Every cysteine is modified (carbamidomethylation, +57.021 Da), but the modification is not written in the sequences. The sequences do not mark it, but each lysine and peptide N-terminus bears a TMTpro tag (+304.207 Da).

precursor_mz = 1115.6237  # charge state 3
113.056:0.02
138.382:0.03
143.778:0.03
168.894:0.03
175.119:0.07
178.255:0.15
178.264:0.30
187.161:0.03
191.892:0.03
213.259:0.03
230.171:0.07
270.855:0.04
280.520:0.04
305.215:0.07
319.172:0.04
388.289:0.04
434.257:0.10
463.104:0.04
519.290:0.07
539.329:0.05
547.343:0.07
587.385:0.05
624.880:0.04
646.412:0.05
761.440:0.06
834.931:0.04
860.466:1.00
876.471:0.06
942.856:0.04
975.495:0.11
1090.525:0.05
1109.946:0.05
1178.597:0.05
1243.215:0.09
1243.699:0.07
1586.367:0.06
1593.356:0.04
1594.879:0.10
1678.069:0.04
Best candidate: ELVDDSITNVKKDDPMLLSSGR - 99%
Formula: C126[13C]21H249N31[15N]6O47S | Monoisotopic mass: 3343.8479 Da | Explained intensity: 56% | Cleavages seen: 11 of 21 | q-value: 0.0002 | Protein: Protein-L-isoaspartate(D-aspartate) O-methyltransferase (Pcmt1, P23506) | Location: 114-135 | Residues the ladder does not order: S6-K12, P15-L17, L18-S19, S20-G21
What each peak is: y1 = 175.119, whole tag = 305.215, y3 = 319.172, b1 = 434.257, y5 = 519.290, b2 = 547.343, b3 = 646.412, b4 = 761.440, y8 = 860.466, b5 = 876.471, y9 = 975.495, y10 = 1090.525, parent-NH3 3+ = 1109.946, b14 2+ = 1243.215

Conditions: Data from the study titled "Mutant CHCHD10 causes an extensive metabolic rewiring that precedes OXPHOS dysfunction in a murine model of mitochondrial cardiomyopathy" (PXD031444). Sample origin: Mus musculus. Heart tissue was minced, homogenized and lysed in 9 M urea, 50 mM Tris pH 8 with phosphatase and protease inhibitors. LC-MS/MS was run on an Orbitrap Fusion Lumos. Conditions of this sample: material: heart. Digestion of the proteins employed trypsin. Fragmentation by HCD; spectra measured on Orbitrap Fusion Lumos.